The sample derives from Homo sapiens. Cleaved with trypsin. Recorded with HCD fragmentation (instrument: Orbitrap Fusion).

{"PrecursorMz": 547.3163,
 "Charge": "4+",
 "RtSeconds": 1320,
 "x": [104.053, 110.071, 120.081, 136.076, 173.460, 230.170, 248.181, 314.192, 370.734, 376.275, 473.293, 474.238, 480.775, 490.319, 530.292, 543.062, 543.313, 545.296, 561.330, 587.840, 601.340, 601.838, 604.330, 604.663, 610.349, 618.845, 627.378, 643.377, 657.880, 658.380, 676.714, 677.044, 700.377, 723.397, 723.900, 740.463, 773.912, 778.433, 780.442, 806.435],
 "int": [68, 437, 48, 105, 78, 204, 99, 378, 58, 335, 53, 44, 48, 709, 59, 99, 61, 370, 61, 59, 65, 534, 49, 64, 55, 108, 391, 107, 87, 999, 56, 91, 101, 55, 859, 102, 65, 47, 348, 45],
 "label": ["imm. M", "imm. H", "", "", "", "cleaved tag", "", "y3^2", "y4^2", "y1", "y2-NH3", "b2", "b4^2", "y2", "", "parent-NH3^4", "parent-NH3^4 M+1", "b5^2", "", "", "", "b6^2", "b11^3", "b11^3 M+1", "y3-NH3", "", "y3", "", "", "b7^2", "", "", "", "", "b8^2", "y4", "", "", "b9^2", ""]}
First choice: [TMT6plex]-EDK[TMT6plex]EEILMLHNK[TMT6plex]
Confidence: high, 99%
Runners-up: -
Modifications: a TMT 6/10/11-plex tag on the N-terminus, a TMT 6/10/11-plex tag on K3 and a TMT 6/10/11-plex tag on K12
Molecular formula: C88[13C]12H167N20[15N]3O28S
Theoretical neutral mass: 2185.2385 Da
Explained intensity: 82%
Taxon: Homo sapiens
Order taken from the database: E1-D2, K3-E4